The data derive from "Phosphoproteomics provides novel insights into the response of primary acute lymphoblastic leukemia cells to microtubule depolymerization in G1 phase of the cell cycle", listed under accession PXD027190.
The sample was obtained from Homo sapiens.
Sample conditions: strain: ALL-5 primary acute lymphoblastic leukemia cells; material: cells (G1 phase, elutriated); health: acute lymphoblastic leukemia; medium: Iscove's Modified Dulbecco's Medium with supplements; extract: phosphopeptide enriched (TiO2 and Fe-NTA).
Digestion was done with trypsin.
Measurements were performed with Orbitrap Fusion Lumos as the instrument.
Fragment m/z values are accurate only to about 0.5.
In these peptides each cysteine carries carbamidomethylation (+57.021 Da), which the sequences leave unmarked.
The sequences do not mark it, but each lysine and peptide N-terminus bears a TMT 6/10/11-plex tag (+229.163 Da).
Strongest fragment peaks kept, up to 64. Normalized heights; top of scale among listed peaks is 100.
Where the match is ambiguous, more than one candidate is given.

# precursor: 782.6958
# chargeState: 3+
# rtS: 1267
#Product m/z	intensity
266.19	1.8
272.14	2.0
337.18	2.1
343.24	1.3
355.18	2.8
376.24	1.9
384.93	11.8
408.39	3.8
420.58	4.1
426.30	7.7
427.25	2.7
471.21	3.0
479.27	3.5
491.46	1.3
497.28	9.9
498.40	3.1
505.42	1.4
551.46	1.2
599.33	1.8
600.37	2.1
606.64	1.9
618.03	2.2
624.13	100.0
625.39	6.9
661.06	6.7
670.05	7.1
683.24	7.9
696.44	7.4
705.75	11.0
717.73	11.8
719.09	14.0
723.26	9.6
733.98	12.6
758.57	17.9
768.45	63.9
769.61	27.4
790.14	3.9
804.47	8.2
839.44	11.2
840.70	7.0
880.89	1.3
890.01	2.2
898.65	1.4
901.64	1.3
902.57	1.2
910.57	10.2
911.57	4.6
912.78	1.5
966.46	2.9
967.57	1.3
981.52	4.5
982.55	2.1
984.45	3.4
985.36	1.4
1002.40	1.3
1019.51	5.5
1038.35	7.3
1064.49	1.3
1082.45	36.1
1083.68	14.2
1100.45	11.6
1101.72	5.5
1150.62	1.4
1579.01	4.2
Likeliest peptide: GPS[+79.9663]PSS[+79.9663]PTPPAAAAPAEQAPR (confidence 60%); alternatively GPS[+79.9663]PS[+79.9663]SPTPPAAAAPAEQAPR (confidence 25%); alternatively GPSPS[+79.9663]S[+79.9663]PTPPAAAAPAEQAPR (confidence 10%)
From protein: Glucocorticoid-induced transcript 1 protein (GLCCI1, Q86VQ1)
Organism: Homo sapiens
Measured neutral mass: 2345.066 Da
What each peak is, assuming the first:
272.14: y2
343.24: y3
471.21: y4
600.37: y5
768.45: y7
384.93: y7^2
839.44: y8
910.57: y9
624.13: y13^2
723.26: y15^2
1100.45: b8
683.24: b11^2
719.09: b12^2
804.47: b6-H3PO4
1002.40: b8-H3PO4
1082.45: b8-H2O
670.05: b12-H3PO4^2
705.75: b13-H3PO4^2
769.61: y7 13C
911.57: y9 13C